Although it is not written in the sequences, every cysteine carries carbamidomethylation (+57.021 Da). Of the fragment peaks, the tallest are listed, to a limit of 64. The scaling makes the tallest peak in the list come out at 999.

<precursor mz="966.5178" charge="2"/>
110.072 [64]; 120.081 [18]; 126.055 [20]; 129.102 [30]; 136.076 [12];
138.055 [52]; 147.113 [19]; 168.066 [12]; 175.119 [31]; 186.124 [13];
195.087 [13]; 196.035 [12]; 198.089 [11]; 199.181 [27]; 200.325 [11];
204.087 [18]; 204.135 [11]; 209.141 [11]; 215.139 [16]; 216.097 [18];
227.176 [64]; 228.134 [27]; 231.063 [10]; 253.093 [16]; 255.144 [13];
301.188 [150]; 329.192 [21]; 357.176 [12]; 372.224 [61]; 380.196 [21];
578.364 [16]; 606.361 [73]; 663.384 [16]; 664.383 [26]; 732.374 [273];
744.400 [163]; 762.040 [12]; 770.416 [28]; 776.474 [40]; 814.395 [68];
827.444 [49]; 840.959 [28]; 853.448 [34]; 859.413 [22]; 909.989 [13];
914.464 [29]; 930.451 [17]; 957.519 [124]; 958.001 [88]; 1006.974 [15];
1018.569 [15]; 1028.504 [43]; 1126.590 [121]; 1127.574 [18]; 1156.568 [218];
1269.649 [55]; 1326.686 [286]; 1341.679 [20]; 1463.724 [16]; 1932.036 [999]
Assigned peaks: 175.119: y1, 329.192: y3, 770.416: y8, 827.444: y9, 914.464: y10, 1028.504: y11, 1156.568: y13, 1269.649: y14, 1326.686: y15, 1463.724: y16, 732.374: y16++, 853.448: y18++, 909.989: y19++, 227.176: b2, 606.361: b5, 663.384: b6, 776.474: b7, 1018.569: b10, 255.144: y2-NH3, 199.181: a2, 578.364: a5, 957.519: parent-H2O++, 958.001: parent-NH3++, 1932.036: parent, 195.087: int. HG, 228.134: int. GLG, 380.196: int. LEH, 110.072: immonium H
What it could be:
1) LLLEHGLGANSGPGSLSGPR, 0.99
Elemental formula: C83H138N26O27
Monoisotopic mass: 1931.0225 Da
Mass error: -0.7 ppm
Bonds covered: 12 of 19
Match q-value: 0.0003
Protein: Ras-related protein rab-5 (Tb10.389.0550, Q388V0)
Precursor neutral mass: 1931.021 Da
Residues the ladder does not order: L3-E4, G8-A9, P13-S17, G18-P19

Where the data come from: The sample material stems from Trypanosoma brucei. The sample: material: cells; time: bloodstream form. The proteins had been digested by trypsin. Instrument of acquisition: Q Exactive. The peak lists were processed by MaxQuant, which moves fragments of known charge to their 1+ m/z.